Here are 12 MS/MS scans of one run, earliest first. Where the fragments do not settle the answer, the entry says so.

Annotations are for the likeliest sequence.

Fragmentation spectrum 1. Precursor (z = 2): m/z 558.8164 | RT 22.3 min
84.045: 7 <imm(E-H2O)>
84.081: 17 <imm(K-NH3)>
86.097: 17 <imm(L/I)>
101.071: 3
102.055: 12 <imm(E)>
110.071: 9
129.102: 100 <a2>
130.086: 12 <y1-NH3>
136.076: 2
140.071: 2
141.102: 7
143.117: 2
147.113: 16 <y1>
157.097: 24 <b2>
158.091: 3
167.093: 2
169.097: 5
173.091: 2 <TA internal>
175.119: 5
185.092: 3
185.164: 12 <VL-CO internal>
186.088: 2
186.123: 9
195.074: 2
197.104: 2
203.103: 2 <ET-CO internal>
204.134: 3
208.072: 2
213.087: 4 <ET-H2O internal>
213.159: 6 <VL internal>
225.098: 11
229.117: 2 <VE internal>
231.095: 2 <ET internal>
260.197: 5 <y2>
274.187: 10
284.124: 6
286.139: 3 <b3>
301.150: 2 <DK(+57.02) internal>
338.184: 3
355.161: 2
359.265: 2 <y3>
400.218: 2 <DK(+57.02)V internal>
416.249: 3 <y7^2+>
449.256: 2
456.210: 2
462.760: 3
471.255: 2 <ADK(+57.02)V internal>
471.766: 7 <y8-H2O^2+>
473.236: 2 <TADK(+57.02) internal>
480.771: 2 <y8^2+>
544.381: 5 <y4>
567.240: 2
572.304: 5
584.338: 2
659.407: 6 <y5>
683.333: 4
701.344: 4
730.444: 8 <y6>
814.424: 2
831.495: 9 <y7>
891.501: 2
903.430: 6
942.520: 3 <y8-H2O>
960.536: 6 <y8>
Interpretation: GVETADK(+57.02)VLK
Confidence: medium
Also possible: none

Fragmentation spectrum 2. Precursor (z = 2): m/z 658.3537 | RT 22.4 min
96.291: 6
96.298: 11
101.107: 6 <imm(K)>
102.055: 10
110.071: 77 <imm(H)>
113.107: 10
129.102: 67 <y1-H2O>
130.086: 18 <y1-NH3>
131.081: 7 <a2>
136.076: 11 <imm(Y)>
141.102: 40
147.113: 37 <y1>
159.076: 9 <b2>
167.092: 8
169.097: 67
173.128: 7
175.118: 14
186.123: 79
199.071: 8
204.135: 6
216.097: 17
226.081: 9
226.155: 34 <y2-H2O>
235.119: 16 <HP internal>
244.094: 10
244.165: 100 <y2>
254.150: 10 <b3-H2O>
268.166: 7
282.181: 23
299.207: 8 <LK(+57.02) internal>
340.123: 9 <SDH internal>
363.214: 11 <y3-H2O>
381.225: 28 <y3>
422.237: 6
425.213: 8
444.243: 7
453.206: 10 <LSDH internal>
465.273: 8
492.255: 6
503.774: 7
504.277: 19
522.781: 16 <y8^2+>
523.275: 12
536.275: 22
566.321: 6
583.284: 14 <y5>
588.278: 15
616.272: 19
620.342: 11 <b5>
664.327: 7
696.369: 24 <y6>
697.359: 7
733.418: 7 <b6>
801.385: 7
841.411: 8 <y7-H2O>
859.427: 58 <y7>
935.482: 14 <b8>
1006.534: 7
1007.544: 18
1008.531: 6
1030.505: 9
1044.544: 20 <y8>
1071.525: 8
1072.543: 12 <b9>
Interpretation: ASLK(+57.02)YLSDHPK
Confidence: fairly high
Also possible: none

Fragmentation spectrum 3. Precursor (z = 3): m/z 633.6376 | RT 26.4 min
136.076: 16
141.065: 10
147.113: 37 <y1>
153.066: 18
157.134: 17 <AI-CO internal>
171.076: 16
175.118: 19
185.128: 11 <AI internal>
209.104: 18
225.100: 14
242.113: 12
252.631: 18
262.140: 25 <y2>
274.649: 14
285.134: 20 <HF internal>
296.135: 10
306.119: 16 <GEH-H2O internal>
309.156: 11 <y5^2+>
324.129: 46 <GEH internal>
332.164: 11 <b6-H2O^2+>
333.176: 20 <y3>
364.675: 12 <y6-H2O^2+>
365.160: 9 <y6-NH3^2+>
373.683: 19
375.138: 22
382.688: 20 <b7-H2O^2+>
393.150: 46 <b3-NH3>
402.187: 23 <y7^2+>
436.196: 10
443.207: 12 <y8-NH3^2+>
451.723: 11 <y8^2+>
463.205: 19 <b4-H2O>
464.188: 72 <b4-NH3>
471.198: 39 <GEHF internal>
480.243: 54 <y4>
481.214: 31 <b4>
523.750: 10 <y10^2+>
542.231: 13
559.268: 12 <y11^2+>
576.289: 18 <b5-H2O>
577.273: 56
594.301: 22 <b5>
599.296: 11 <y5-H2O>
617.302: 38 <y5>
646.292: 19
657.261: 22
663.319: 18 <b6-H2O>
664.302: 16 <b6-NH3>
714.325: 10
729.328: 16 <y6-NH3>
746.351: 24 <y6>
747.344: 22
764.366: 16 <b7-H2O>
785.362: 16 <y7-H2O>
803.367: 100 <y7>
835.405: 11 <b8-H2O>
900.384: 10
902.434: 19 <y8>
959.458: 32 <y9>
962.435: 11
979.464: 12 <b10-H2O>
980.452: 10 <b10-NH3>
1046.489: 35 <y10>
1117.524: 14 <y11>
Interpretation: QSH(+57.02)AISTASGVGEHFADK
Confidence: low
Also possible: (+57.02)-QSHAISTASGVGEHFADK [very low]
The doubt is over which residue is modified.

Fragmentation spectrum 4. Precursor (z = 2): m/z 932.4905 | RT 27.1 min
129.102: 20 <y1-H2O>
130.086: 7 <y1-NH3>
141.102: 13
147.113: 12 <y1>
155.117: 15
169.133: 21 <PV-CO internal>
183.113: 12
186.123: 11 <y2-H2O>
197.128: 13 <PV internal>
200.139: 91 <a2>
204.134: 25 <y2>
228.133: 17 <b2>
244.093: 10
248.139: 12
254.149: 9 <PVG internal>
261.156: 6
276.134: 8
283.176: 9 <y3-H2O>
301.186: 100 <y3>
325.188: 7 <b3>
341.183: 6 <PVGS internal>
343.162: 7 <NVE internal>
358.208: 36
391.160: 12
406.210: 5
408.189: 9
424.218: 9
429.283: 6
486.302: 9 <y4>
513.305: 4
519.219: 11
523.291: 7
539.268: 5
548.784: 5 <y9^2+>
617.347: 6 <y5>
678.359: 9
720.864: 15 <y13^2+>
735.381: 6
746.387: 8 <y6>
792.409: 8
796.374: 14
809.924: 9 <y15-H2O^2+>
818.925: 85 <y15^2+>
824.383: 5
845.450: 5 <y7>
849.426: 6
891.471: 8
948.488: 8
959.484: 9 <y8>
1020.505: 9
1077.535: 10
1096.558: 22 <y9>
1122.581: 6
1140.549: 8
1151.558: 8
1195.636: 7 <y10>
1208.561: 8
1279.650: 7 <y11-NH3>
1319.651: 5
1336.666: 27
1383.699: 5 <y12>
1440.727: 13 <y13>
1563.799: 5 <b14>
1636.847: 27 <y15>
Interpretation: NIPVGSTVHNVEMK(+57.02)PGK
Confidence: medium
Also possible: NIPVGSTVHNVEM(+57.02)KPGK [very low]
The doubt is over which residue is modified.

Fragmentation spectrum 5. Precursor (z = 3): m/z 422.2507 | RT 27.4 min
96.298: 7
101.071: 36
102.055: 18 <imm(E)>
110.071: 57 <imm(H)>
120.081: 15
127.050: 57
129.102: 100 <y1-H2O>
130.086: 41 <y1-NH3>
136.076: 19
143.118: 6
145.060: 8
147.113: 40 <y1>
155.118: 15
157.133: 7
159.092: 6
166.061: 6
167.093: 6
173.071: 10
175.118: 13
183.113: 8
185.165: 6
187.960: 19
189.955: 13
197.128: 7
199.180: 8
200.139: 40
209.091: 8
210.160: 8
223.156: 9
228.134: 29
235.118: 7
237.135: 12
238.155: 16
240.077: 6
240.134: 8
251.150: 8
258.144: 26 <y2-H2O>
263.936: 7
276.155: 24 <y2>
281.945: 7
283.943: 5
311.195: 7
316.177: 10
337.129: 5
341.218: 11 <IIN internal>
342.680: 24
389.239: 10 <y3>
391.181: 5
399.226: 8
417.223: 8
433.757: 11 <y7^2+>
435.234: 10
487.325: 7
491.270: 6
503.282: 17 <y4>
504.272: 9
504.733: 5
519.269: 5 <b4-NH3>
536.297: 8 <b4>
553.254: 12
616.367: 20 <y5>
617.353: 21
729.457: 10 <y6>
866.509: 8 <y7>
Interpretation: (+57.02)-NKVHIINLEK
Confidence: low
Also possible: NK(+57.02)VHIINLEK [very low]
The doubt is over which residue is modified.

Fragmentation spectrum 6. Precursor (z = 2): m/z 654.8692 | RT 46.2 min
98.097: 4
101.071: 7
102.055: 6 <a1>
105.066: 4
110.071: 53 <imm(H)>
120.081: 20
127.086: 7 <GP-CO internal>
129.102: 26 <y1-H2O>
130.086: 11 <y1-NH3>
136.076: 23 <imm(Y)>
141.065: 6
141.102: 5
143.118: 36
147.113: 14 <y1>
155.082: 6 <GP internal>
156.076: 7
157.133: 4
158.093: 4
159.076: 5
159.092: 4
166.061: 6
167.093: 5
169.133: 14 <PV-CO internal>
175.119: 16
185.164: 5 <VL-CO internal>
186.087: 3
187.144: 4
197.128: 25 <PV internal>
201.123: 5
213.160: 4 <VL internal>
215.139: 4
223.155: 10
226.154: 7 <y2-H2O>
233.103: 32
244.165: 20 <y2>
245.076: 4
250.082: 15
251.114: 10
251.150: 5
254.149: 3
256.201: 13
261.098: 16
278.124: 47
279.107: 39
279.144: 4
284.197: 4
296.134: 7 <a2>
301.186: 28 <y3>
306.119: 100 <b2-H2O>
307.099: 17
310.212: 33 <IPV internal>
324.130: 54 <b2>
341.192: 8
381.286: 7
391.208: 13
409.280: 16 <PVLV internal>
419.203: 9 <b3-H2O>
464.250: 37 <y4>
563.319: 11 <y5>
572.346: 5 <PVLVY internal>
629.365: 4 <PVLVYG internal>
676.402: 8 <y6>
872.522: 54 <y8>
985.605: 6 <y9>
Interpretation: EH(+57.02)IPVLVYGPK
Confidence: low
Also possible: (+57.02)-EHIPVLVYGPK [very low]
The doubt is over which residue is modified.

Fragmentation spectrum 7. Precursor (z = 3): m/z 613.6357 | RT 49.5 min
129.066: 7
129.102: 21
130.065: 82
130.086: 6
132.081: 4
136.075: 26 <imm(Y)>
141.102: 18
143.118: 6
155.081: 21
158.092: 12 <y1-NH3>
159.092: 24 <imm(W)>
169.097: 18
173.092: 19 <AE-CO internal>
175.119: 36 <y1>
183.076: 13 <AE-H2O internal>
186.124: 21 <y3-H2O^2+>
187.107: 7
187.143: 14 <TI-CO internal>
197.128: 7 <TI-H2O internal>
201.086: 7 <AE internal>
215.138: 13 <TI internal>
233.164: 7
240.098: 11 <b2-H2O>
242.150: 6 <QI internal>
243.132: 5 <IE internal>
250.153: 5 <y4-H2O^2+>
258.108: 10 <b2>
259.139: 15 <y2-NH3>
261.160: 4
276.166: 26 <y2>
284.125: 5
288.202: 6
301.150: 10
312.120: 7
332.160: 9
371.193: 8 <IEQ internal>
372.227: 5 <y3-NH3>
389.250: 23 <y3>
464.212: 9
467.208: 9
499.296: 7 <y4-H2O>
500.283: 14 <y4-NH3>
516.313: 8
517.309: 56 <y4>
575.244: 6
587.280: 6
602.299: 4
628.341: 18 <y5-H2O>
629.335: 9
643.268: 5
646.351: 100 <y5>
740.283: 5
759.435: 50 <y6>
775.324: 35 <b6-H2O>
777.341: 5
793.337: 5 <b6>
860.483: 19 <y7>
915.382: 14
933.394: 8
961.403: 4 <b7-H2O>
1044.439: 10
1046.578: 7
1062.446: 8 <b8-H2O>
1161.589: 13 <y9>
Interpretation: (+57.02)-EAEYKDWTIEQITR
Confidence: low
Also possible: EAEYK(+57.02)DWTIEQITR [very low]
The doubt is over which residue is modified.

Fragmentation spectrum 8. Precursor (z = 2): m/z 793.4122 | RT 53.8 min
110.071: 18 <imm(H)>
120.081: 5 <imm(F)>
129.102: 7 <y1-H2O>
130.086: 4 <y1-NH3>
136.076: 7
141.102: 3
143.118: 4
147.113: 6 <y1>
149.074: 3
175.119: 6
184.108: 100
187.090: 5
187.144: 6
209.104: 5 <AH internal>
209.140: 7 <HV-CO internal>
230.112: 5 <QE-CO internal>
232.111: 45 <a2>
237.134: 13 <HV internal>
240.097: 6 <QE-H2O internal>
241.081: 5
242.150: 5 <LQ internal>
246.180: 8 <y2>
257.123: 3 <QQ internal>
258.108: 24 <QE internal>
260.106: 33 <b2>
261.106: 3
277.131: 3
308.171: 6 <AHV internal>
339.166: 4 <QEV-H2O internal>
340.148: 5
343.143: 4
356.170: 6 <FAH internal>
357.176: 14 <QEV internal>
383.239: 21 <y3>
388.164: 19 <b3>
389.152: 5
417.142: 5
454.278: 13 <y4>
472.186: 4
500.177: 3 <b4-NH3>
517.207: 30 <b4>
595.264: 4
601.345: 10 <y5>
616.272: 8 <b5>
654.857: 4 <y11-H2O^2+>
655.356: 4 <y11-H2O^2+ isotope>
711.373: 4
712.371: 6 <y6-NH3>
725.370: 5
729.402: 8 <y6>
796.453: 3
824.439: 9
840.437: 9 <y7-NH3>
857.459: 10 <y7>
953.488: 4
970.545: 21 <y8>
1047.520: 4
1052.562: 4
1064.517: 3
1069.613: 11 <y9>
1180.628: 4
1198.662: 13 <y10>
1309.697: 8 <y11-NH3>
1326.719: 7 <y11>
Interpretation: (+57.02)-AMQEVLQQFAHVK
Confidence: medium
Also possible: none

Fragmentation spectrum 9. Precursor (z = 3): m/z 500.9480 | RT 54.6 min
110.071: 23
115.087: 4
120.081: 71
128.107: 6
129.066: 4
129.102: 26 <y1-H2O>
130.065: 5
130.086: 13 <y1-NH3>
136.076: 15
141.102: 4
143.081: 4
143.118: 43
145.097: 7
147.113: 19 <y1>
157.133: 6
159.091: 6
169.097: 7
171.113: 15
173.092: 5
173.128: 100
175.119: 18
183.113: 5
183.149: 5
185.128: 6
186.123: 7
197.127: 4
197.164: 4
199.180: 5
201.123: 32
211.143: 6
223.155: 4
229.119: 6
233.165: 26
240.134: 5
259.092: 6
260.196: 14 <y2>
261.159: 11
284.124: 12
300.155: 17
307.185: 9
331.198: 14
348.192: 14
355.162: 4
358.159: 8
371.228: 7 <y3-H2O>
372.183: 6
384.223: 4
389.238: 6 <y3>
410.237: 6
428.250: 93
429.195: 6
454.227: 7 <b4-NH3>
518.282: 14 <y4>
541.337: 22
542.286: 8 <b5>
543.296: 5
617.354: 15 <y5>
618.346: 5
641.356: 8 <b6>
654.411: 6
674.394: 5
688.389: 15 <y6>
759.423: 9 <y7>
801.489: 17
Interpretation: (+57.02)-GIDKAVTAAVEELK
Confidence: low
Also possible: GIDK(+57.02)AVTAAVEELK [very low]; GID(+57.02)KAVTAAVEELK [very low]
The doubt is over which residue is modified.

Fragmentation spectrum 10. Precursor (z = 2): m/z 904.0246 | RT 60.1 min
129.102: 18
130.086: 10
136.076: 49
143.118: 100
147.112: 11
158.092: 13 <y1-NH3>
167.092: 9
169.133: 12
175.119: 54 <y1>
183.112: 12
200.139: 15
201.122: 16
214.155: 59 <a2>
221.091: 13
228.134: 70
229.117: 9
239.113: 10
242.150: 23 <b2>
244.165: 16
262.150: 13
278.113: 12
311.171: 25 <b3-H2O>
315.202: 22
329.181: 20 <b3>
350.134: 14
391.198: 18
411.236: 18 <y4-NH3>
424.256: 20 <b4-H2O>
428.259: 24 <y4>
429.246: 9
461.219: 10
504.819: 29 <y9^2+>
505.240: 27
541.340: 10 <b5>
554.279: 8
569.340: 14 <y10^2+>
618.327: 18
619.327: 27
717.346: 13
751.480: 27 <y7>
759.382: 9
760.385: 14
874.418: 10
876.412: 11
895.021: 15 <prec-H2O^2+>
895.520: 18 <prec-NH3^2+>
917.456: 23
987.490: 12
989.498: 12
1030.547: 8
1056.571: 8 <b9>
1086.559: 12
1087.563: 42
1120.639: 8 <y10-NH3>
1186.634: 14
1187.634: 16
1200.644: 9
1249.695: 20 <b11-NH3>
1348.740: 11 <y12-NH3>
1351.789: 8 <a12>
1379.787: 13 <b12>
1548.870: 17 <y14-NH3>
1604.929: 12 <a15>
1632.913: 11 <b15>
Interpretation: (+57.02)-AISLVEETRPLLPGVR
Confidence: medium
Also possible: none

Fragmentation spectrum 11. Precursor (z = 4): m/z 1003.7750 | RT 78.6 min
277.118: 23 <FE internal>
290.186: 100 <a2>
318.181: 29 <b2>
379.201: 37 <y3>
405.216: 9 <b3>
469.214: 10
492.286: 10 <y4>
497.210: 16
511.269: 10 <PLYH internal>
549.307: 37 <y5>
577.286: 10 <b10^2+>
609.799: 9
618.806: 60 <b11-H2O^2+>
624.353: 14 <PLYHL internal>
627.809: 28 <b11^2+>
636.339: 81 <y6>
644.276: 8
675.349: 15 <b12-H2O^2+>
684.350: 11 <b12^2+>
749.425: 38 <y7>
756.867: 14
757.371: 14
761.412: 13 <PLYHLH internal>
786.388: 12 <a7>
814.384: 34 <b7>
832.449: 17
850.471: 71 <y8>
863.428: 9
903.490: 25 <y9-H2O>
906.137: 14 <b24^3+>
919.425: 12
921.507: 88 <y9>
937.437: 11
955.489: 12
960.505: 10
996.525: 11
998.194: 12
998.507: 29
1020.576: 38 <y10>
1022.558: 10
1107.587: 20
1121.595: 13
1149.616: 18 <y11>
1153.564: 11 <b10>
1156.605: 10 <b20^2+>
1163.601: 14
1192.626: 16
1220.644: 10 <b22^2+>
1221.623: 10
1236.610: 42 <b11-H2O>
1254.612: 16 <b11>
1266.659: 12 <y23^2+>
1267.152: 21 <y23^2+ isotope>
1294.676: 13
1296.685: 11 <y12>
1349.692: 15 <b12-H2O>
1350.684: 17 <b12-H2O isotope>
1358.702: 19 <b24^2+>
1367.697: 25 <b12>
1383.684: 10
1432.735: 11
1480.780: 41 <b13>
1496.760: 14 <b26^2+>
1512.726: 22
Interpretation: (+57.02)-LFSTGNHPIETLLPLYHLHAAGFEFEVATISGLMTK
Confidence: low
Also possible: none

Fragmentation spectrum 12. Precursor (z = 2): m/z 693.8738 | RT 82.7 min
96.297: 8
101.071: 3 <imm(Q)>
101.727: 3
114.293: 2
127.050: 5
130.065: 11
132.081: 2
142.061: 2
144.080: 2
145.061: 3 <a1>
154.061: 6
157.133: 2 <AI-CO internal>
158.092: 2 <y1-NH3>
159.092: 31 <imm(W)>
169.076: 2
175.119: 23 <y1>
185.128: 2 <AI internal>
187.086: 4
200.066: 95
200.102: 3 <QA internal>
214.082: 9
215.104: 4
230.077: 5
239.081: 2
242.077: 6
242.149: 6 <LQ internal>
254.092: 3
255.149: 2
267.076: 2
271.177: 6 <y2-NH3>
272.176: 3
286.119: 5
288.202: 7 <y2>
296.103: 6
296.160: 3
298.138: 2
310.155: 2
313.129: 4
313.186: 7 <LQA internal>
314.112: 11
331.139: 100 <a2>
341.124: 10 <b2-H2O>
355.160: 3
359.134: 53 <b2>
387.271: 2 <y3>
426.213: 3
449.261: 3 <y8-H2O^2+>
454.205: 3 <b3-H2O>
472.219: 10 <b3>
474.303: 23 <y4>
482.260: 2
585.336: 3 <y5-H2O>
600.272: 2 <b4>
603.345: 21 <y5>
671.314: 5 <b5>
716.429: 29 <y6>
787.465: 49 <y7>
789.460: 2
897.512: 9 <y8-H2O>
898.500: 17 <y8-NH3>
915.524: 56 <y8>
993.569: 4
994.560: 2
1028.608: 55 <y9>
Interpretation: (+57.02)-DWLQAIESVIR
Confidence: low
Also possible: D(+57.02)WLQAIESVIR [very low]
The doubt is over which residue is modified.

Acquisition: The specimen is from Escherichia coli. The proteins had been digested by trypsin. Tandem mass spectra were obtained on Q Exactive by means of HCD fragmentation.